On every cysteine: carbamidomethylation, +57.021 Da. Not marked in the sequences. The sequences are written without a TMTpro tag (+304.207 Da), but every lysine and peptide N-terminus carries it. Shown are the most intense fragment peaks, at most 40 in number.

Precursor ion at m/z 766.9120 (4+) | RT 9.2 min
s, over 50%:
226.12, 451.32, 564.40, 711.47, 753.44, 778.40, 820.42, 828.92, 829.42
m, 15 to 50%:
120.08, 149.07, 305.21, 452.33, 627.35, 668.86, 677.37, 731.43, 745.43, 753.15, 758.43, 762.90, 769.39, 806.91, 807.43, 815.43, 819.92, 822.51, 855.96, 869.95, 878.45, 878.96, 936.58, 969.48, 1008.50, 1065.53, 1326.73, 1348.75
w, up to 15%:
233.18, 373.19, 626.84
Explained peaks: 451.32 y_1, 564.40 y_2, 711.47 y_3, 936.58 y_5, 626.84 b_8(2+), 677.37 b_9(2+), 778.40 b_11(2+), 828.92 b_12(2+), 878.45 b_13(2+), 769.39 b_11-H2O(2+), 819.92 b_12-H2O(2+), 869.95 b_13-NH3(2+), 226.12 int. PQ, 373.19 int. PQF, 120.08 imm F, 305.21 whole tag, 820.42 b_12-H2O(2+) M+1, 829.42 b_12(2+) M+1, 878.96 b_13(2+) M+1
Sequence: IRGESELYTSDTVMQNPQFIK (90%)
Mods: only the fixed ones; Calculated mass: 3063.6196 Da; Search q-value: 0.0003; Observed mass: 3063.619 Da

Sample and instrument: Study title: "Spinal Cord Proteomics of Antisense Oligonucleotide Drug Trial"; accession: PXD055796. In terms of species, the sample is from Homo sapiens. Sample conditions: run type: fraction series; material: spinal cord tissue; extract: high-pH reversed-phase peptide fraction; fraction: 87. Digest: trypsin. MS instrument: Orbitrap Astral | fragmentation: HCD.